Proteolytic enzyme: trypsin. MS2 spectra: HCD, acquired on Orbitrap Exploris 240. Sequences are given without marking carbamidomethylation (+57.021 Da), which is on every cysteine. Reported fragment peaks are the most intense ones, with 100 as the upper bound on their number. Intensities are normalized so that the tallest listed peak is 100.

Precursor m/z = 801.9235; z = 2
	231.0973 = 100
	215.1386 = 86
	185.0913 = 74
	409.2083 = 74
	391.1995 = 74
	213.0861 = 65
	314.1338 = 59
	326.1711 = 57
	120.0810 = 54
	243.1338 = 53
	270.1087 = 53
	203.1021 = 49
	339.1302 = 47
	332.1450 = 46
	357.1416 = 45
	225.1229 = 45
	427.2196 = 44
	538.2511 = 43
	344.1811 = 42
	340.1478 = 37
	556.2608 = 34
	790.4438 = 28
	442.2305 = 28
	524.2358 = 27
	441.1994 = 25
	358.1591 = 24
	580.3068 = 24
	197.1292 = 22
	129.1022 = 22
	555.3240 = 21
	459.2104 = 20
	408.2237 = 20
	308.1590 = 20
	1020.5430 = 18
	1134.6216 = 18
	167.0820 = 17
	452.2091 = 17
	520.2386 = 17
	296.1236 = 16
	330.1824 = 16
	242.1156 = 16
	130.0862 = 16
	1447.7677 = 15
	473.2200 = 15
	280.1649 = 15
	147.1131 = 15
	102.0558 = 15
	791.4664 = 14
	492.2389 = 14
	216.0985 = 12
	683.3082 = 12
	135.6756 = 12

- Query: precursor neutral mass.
  Applying (m/z − 1.00728) × 2 yields 1601.832 Da.

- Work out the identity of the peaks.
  {"immonium E": 102.0558, "immonium F": 120.0810, "y1-H2O": 129.1022, "y1-NH3": 130.0862, "y1": 147.1131, "a2": 185.0913, "b2": 213.0861, "a3": 242.1156, "b3": 270.1087, "internal IET-H2O": 326.1711, "b4-H2O": 339.1302, "internal IET": 344.1811, "b4": 357.1416, "y3-NH3": 391.1995, "y3": 408.2237, "b5-H2O": 452.2091, "y5": 580.3068, "y7": 790.4438, "y9": 1020.5430}

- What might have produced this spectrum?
  1) PDGSIIETPITANFK: 0.99

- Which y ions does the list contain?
  y1, y3, y5, y7 and y9.

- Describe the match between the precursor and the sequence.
  Theory gives m/z 801.9223; the error is then +1.5 ppm.

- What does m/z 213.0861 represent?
  For m/z 213.0861, the assignment is b2: the first 2 residues (PD), charge 1+.

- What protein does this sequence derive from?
  DNA-directed RNA polymerase subunit beta' (rpoC, A0A191W0Z3, Vibrio anguillarum), residues 750 to 764.